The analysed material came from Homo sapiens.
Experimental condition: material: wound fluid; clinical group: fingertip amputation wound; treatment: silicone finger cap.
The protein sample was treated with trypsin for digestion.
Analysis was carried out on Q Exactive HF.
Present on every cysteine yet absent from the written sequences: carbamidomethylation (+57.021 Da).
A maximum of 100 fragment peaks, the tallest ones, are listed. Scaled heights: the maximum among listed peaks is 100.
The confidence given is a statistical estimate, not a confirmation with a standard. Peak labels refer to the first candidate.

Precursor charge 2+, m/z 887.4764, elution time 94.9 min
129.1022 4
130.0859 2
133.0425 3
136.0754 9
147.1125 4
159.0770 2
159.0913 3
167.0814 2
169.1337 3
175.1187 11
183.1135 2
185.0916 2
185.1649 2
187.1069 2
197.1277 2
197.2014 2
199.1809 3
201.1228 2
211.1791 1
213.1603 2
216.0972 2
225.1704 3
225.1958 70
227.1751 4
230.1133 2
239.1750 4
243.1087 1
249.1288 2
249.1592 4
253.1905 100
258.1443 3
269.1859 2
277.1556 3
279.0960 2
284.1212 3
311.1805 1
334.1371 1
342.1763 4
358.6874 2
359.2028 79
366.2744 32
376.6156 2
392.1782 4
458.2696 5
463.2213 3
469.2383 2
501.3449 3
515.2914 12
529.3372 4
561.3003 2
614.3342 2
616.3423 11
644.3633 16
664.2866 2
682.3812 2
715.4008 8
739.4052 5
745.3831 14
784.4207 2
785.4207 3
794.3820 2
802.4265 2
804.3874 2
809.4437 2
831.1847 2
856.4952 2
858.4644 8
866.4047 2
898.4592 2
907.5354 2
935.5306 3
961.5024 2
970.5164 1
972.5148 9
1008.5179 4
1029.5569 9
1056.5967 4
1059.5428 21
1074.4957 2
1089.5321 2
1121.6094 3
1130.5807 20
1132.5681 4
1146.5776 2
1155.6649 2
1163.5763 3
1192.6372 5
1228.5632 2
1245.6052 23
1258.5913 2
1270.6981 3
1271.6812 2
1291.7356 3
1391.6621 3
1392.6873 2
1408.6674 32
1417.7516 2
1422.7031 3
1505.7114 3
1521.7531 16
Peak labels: y1 +R (175.1187), y3 +PS (359.2028), y4 +V (458.2696), y5 +G (515.2914), y6 +T (616.3423), y7 +E (745.3831), y8 +L (858.4644), y9 +N (972.5148), y10 +S (1059.5428), y11 +A (1130.5807), y12 +D (1245.6052), y13 +Y (1408.6674), y14 +I (1521.7531), b2 +[Delta:H(2)C(2)]-LL (253.1905), b3 +I (366.2744), b4 +Y (529.3372), b5 +D (644.3633), b6 +A (715.4008), b7 +S (802.4265), b9 +NL (1029.5569), y3-NH3 (342.1763), b7-H2O (784.4207), b8-H2O (898.4592), a2 (225.1958), a4 (501.3449), internal-AS (159.0770), internal-PS-H2O (167.0814), internal-VP-CO (169.1337), internal-PS (185.0916), internal-VP (197.1277), internal-LI-CO (199.1809), internal-LI (227.1751), internal-IY-CO (249.1592), internal-TGV (258.1443), internal-IY (277.1556), internal-YD (279.0960), internal-IYD (392.1782), internal-IYDA (463.2213), imm(Y) (136.0754)
Candidate peptides:
1. [Delta:H(2)C(2)]-LLIYDASNLETGVPSR | 90%
Matched intensity: 80% | Bond coverage: 13 of 15 | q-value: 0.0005 | From protein: Immunoglobulin kappa variable 1-33 (IGKV1-33, P01594) | Residues: 68-83 | Organism: Homo sapiens